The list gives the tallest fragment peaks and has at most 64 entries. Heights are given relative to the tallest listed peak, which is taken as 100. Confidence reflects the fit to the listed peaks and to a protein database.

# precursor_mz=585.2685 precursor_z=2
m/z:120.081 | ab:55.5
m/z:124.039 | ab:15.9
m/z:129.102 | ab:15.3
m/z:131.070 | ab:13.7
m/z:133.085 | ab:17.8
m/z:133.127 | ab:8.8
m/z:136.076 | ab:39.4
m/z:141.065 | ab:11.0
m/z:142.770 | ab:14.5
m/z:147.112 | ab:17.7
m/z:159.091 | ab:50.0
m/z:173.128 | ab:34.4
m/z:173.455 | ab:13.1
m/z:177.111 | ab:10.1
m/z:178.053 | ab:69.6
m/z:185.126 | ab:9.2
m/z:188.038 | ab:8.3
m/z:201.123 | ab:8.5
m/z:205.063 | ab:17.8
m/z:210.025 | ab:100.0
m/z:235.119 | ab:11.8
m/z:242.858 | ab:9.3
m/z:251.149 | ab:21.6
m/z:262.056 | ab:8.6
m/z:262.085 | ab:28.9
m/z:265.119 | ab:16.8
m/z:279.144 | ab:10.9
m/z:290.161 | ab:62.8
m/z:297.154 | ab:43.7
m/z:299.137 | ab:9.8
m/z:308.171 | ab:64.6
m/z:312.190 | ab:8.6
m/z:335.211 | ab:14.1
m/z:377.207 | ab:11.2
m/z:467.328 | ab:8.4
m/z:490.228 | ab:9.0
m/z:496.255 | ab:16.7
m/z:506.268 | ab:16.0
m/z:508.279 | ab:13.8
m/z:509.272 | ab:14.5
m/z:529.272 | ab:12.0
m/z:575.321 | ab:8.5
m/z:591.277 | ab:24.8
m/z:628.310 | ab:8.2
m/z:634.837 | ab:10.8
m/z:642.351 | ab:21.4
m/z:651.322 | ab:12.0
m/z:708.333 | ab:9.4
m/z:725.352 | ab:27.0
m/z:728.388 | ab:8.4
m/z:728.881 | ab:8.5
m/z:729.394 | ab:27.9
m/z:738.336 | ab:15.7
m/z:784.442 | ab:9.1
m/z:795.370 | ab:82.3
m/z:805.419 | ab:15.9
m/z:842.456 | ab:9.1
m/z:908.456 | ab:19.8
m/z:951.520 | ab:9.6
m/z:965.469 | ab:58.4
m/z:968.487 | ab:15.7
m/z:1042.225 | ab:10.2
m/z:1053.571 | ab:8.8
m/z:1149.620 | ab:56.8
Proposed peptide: GM(ox)GLGFTSSMR(+10)
Estimated confidence: very strong
Monoisotopic mass: 1168.5244 Da
Cleavages seen: 7 of 10
Source protein: Arginine/serine-rich coiled-coil protein 2 (RSRC2, Q7L4I2)
Position in protein: 419-429
Precursor neutral mass: 1168.522 Da
Peak labels:
- 185.126: y1+ +R(+10)
- 490.228: y4+ +SSM
- 591.277: y5+ +T
- 738.336: y6+ +F
- 795.370: y7+ +G
- 908.456: y8+ +L
- 965.469: y9+ +G
- 205.063: b2+ +GM(ox)
- 262.085: b3+ +G
- 299.137: y2-NH3+
- 141.065: b2-CH4SO+
- 120.081: imm(F)

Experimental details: Derived from Homo sapiens. Recorded for this sample: strain: HEK293T; material: cells; extract: FLAG pull-down of PP7-tagged RNA. The protein sample was treated with trypsin for digestion. These are HCD spectra acquired on Orbitrap Fusion.